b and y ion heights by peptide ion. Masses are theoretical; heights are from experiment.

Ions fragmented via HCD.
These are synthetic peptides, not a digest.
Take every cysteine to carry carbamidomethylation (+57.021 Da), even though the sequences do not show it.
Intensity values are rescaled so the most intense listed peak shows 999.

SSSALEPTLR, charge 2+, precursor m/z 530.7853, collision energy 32
175.071	137	b(2)
175.119	60	y(1)
262.103	46	b(3)
288.203	13	y(2)
308.177	1	y(5)(2+)
333.140	83	b(4)
364.719	16	y(6)(2+)
389.251	18	y(3)
443.753	1	y(8)(2+)
446.225	29	b(5)
486.303	999	y(4)
575.267	7	b(6)
615.346	608	y(5)
728.430	531	y(6)
799.467	243	y(7)
886.499	268	y(8)
973.531	8	y(9)

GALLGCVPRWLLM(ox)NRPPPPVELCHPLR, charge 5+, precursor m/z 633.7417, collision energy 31
129.066	161	b(2)
175.119	181	y(1)
242.150	999	b(3)
261.661	178	y(4)(2+)
288.203	36	y(2)
341.676	166	y(5)(2+)
355.234	96	b(4)
385.256	700	y(3)
398.218	265	y(6)(2+)
462.740	110	y(7)(2+)
471.255	19	y(12)(3+)
522.315	477	y(4)
560.800	32	y(9)(2+)
561.303	46	y(14)(3+)
572.286	19	b(6)
609.327	63	y(10)(2+)
610.315	32	y(15)(3+)
657.853	27	y(11)(2+)
682.345	490	y(5)
706.379	115	y(12)(2+)
768.407	25	b(8)
795.429	253	y(6)
799.421	21	b(14)(2+)
828.452	35	b(22)(3+)
832.116	89	y(20)(3+)
865.138	33	y(21)(3+)
918.482	51	y(22)(3+)
924.472	267	y(7)
937.489	147	y(23)(3+)
1023.540	82	y(8)
1120.593	78	y(9)

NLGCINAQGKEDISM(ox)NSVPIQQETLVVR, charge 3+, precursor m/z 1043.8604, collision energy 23
175.119	61	y(1)
228.134	61	b(2)
274.187	53	y(2)
373.256	40	y(3)
445.186	62	b(4)
486.340	21	y(4)
558.270	38	b(5)
587.388	29	y(5)
591.846	310	y(10)(2+)
641.380	35	y(11)(2+)
672.313	30	b(6)
716.430	28	y(6)
743.350	22	b(7)
824.377	28	b(15)(2+)
844.489	68	y(7)
871.409	39	b(8)
881.398	46	b(16)(2+)
924.914	65	b(17)(2+)
972.547	64	y(8)
974.449	41	b(18)(2+)
1022.975	26	b(19)(2+)
1085.631	25	y(9)
1182.684	999	y(10)
1185.568	21	b(11)
1281.753	85	y(11)
1286.655	20	y(23)(2+)
1368.785	29	y(12)
1413.679	66	b(13)
1482.828	24	y(13)
1947.890	24	b(18)

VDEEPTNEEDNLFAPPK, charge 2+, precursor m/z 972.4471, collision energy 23
147.113	4	y(1)
215.103	61	b(2)
244.166	31	y(2)
341.218	928	y(3)
344.145	99	b(3)
412.255	155	y(4)
473.188	352	b(4)
559.324	56	y(5)
570.241	19	b(5)
671.288	33	b(6)
672.408	15	y(6)
736.357	999	y(13)(2+)
785.331	47	b(7)
786.451	41	y(7)
800.878	110	y(14)(2+)
865.399	80	y(15)(2+)
901.478	54	y(8)
914.374	60	b(8)
922.913	25	y(16)(2+)
1030.520	132	y(9)
1043.416	19	b(9)
1158.443	7	b(10)
1159.563	87	y(10)
1273.606	50	y(11)
1374.654	31	y(12)
1385.570	24	b(12)
1471.706	388	y(13)
1532.639	33	b(13)
1603.676	148	b(14)

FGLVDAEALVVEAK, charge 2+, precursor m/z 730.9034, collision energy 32
147.113	142	y(1)
205.097	524	b(2)
218.150	172	y(2)
318.181	810	b(3)
347.193	181	y(3)
417.250	61	b(4)
446.261	333	y(4)
532.277	88	b(5)
545.329	198	y(5)
658.413	173	y(6)
729.451	278	y(7)
858.493	293	y(8)
916.477	39	b(9)
929.530	392	y(9)
1044.557	999	y(10)
1143.626	465	y(11)
1313.731	72	y(13)

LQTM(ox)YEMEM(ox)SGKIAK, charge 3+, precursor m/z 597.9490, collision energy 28
147.113	139	y(1)
218.150	76	y(2)
242.150	334	b(2)
331.234	25	y(3)
343.198	35	b(3)
375.713	47	y(7)(2+)
440.234	32	y(8)(2+)
505.754	60	y(9)(2+)
516.350	30	y(5)
570.275	56	y(10)(2+)
603.382	78	y(6)
651.807	135	y(11)(2+)
725.325	124	y(12)(2+)
750.418	98	y(7)
775.849	999	y(13)(2+)
782.339	42	b(6)
839.878	150	y(14)(2+)
879.460	75	y(8)
913.379	25	b(7)
1010.501	60	y(9)
1139.543	26	y(10)
1302.607	63	y(11)

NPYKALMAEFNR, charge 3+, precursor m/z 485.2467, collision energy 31
175.119	127	y(1)
212.103	38	b(2)
218.619	28	y(3)(2+)
283.140	12	y(4)(2+)
289.162	105	y(2)
318.659	28	y(5)(2+)
344.195	17	b(6)(2+)
375.166	38	b(3)
384.179	40	y(6)(2+)
436.230	692	y(3)
503.261	18	b(4)
565.273	655	y(4)
574.298	57	b(5)
621.819	66	y(10)(2+)
636.310	999	y(5)
670.345	115	y(11)(2+)
687.382	90	b(6)
767.350	216	y(6)
818.423	24	b(7)
880.435	76	y(7)
889.460	12	b(8)
951.472	131	y(8)
1079.567	13	y(9)